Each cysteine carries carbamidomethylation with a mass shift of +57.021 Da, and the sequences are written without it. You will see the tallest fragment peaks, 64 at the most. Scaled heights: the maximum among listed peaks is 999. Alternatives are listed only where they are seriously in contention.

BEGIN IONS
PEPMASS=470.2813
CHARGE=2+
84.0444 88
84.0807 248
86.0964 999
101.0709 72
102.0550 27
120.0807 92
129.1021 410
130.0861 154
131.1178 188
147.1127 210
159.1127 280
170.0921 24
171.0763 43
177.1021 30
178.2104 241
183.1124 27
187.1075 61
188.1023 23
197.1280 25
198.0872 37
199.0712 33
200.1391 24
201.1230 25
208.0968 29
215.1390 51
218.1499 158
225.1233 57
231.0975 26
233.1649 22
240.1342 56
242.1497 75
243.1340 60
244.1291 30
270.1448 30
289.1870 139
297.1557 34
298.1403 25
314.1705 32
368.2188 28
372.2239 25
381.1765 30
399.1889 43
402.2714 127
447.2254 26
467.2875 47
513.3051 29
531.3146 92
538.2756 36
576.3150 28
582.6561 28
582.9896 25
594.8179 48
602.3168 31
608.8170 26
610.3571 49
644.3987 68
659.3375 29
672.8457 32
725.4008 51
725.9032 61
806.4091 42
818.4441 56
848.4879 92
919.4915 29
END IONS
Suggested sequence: [Acetyl]-LPEGVLAAK
Confidence in the match: confident
PTMs: acetylation on the N-terminus | Chemical formula: C43H74N10O13 | Monoisotopic mass: 938.5437 Da | Matched intensity: 49% | Backbone bonds with an ion: 4 of 8 | Measured neutral mass: 938.548 Da | Stretches of unproven order: L1-V5
Marked peaks:
  147.1127 y1
  218.1499 y2
  289.1870 y3
  402.2714 y4
  129.1021 y1-18
  130.0861 y1-17
  200.1391 y2-18
  201.1230 y2-17
  84.0444 immonium E-18
  84.0807 immonium K-17
  86.0964 immonium L/I
  102.0550 immonium E

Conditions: The material is from Borreliella burgdorferi. The sample: run type: fraction series; strain: B31-5A4; extract: total proteome, high pH reversed-phase fractionation; fraction: fraction 4.